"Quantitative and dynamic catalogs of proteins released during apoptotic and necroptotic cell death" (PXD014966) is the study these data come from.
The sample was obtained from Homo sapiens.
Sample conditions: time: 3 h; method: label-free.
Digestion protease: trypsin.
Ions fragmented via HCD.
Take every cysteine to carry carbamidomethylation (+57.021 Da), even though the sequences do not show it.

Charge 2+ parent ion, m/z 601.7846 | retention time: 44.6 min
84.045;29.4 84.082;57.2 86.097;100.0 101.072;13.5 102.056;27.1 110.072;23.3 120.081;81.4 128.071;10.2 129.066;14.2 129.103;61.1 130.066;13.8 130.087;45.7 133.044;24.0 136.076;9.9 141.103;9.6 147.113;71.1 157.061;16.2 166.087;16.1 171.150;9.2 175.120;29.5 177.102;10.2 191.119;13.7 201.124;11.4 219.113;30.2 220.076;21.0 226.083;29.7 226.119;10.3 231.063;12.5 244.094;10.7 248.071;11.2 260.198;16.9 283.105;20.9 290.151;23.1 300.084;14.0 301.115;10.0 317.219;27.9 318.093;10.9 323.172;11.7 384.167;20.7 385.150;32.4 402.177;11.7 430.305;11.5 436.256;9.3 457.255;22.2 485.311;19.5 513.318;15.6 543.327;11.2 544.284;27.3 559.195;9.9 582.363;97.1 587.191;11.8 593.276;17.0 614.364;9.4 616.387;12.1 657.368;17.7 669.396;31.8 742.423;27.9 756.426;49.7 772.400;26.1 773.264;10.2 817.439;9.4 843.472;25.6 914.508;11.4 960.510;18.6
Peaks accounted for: 147.113 -> y1; 260.198 -> y2; 317.219 -> y3; 430.305 -> y4; 616.387 -> y5; 248.071 -> b2; 587.191 -> b5; 773.264 -> b6; 129.103 -> y1-H2O; 130.087 -> y1-NH3; 133.044 -> a1; 220.076 -> a2; 559.195 -> a5; 593.276 -> prec-NH3++; 84.082 -> Imm-K-NH3; 86.097 -> Imm-L/I; 110.072 -> Imm-H
Rank 1: CSSDHWIGLK
Match confidence: almost certain, 99%
Mods: only the fixed ones
Formula: C52H79N15O16S
Mass error: -0.3 ppm
Matched intensity: 35%
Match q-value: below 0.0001
Neutral mass: 1201.555 Da
Order not shown by the fragments: C1-S2, S3-H5
Probable second peptide in the scan: FAAATGATPIAGR, charge 2, m/z 602.33; its peaks: 175.120 -> y1; 219.113 -> b2; 290.151 -> b3; 513.318 -> y5; 614.364 -> y6; 742.423 -> y8; 843.472 -> y9; 914.508 -> y10